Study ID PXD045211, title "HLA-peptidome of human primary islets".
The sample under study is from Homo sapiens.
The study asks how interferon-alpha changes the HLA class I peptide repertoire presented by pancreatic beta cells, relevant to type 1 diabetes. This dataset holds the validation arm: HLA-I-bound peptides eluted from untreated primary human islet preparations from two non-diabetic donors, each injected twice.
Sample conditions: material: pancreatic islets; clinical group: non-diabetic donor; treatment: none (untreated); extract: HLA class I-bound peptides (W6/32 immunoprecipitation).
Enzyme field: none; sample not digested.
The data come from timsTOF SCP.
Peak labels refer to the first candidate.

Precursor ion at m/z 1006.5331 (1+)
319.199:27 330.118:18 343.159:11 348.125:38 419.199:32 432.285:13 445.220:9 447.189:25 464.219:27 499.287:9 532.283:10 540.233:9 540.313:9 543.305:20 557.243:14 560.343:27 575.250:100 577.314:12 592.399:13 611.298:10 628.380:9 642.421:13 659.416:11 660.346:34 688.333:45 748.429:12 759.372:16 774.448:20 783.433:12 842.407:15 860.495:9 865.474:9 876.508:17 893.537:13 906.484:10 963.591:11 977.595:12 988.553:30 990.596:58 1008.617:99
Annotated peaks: 319.199 (y(3) +ATK), 432.285 (y(4) +I), 560.343 (y(5) +Q), 659.416 (y(6) +V), 774.448 (y(7) +D), 348.125 (b(3) +MTD), 447.189 (b(4) +V), 575.250 (b(5) +Q), 688.333 (b(6) +I), 759.372 (b(7) +A), 543.305 (y(5)-NH3), 557.243 (b(5)-H2O), 842.407 (b(8)-H2O), 419.199 (a(4)), 660.346 (a(6)), 343.159 (int. DVQ)
Sequence: MTDVQIATK
Assignment confidence: 0.99
Other contenders: none close
Modified residues: none | Monoisotopic mass: 1005.5165 Da | Mass error: +9.3 ppm | Intensity explained: 51% | Cleavages seen: 6 of 8 | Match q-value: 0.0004 | Protein match: Alpha-protein kinase 3 (ALPK3, Q96L96) | Species: Homo sapiens | Stretches of unproven order: M1-T2, T8-K9